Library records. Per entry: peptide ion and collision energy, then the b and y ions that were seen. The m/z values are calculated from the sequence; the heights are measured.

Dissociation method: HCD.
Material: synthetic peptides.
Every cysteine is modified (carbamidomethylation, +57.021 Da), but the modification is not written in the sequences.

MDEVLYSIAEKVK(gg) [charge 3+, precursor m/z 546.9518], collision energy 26
247.075/10 "b(2)+"
261.156/8 "y(1)+"
309.184/1 "y(4)++"
344.703/14 "y(5)++"
376.117/8 "b(3)+"
401.245/11 "y(6)++"
444.761/6 "y(7)++"
475.186/13 "b(4)+"
488.319/21 "y(3)+"
582.835/4 "y(9)++"
588.270/17 "b(5)+"
617.362/44 "y(4)+"
632.369/5 "y(10)++"
688.399/100 "y(5)+"
696.890/9 "y(11)++"
751.333/10 "b(6)+"
754.404/20 "y(12)++"
801.483/17 "y(6)+"
838.365/16 "b(7)+"
888.515/20 "y(7)+"
951.449/1 "b(8)+"
1051.578/8 "y(8)+"
1164.662/2 "y(9)+"

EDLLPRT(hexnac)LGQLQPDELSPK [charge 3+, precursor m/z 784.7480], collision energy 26
244.166/11 "y(2)+"
245.077/8 "b(2)+"
331.198/4 "y(3)+"
358.161/21 "b(3)+"
393.206/11 "y(7)++"
471.245/3 "b(4)+"
573.324/8 "y(5)+"
784.420/75 "b(12)++"
785.404/100 "y(7)+"
913.463/9 "y(8)+"
941.499/43 "y(15)++"
998.042/4 "y(16)++"
1054.583/6 "y(17)++"

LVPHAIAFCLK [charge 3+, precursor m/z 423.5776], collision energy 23
213.160/12 "b(2)+"
480.260/14 "y(8)++"
528.787/100 "y(9)++"
567.296/2 "y(4)+"
578.321/5 "y(10)++"
638.333/5 "y(5)+"
751.417/4 "y(6)+"
822.454/13 "y(7)+"

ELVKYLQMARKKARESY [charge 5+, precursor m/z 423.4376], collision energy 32
182.081/23 "y(1)+"
243.134/1 "b(2)+"
269.113/4 "y(2)+"
370.212/1 "y(9)+++"
377.198/5 "y(6)++"
413.892/15 "y(10)+++"
441.246/4 "y(7)++"
456.579/16 "y(11)+++"
494.273/37 "y(12)+++"
519.296/9 "y(8)++"
538.794/12 "b(9)++"
548.628/56 "y(13)+++"
554.257/4 "y(4)+"
554.815/41 "y(9)++"
591.326/31 "y(14)+++"
620.335/84 "y(10)++"
624.349/2 "y(15)+++"
625.294/20 "y(5)+"
684.364/100 "y(11)++"
740.906/46 "y(12)++"
753.389/5 "y(6)+"
822.438/16 "y(13)++"
881.484/4 "y(7)+"

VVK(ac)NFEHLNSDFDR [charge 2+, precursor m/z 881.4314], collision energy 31
175.119/43 "y(1)+"
199.144/10 "b(2)+"
369.250/25 "b(3)+"
437.214/40 "y(3)+"
552.241/8 "y(4)+"
639.273/13 "y(5)+"
697.310/11 "y(11)++"
753.316/48 "y(6)+"
782.363/100 "y(12)++"
831.897/32 "y(13)++"
866.400/65 "y(7)+"
896.462/8 "b(7)+"
1003.459/75 "y(8)+"
1009.547/8 "b(8)+"
1132.502/47 "y(9)+"
1279.570/25 "y(10)+"
1393.613/41 "y(11)+"
1563.719/11 "y(12)+"

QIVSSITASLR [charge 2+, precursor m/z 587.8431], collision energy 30
175.119/17 "y(1)+"
242.150/33 "b(2)+"
288.203/5 "y(2)+"
341.218/10 "b(3)+"
375.235/7 "y(3)+"
428.250/2 "b(4)+"
446.272/13 "y(4)+"
547.320/48 "y(5)+"
660.404/25 "y(6)+"
729.414/7 "b(7)+"
747.436/36 "y(7)+"
834.468/87 "y(8)+"
933.536/100 "y(9)+"
1046.620/4 "y(10)+"